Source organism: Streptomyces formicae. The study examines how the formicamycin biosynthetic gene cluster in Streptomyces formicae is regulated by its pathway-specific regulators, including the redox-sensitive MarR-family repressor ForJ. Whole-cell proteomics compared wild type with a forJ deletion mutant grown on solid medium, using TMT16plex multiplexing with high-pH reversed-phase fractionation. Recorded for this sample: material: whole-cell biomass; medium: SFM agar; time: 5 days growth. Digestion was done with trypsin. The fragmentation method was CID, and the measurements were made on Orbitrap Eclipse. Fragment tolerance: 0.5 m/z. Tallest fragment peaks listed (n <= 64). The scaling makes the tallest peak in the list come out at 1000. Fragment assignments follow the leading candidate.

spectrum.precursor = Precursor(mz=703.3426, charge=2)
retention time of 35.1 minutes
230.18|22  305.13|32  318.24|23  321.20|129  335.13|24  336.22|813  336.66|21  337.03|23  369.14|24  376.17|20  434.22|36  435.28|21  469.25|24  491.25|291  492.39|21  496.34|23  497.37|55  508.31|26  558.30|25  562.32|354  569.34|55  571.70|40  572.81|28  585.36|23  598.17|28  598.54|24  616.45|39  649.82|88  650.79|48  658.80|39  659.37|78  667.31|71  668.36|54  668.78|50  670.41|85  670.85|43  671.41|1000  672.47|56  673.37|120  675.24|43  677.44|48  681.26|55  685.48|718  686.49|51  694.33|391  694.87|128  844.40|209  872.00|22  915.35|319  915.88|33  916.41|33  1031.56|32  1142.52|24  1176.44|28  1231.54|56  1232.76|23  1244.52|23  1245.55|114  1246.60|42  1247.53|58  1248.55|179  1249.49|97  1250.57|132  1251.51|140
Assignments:
| m/z | ion |
|---|---|
| 376.17 | b1 |
| 491.25 | b2 |
| 492.39 | b2 isotope |
| 562.32 | y4 |
| 659.37 | y5-H2O |
| 694.33 | prec-H2O(2+) |
| 844.40 | b5 |
| 915.35 | y7 |
| 1231.54 | b8 |
Best hit: (tmtpro)-ADHTDNWSR (confidence 0.99)
PTMs: a TMTpro tag on the N-terminus
Chemical formula: C53[13C]7H89N17[15N]2O20
Explained intensity: 25%
Backbone bonds with an ion: 4 of 8
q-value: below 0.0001
Protein match: Amidohydrolase 3 domain-containing protein (KY5_7650, A0A291QM86)
Position in protein: 403-411
Organism: Streptomyces formicae
Measured neutral mass: 1404.671 Da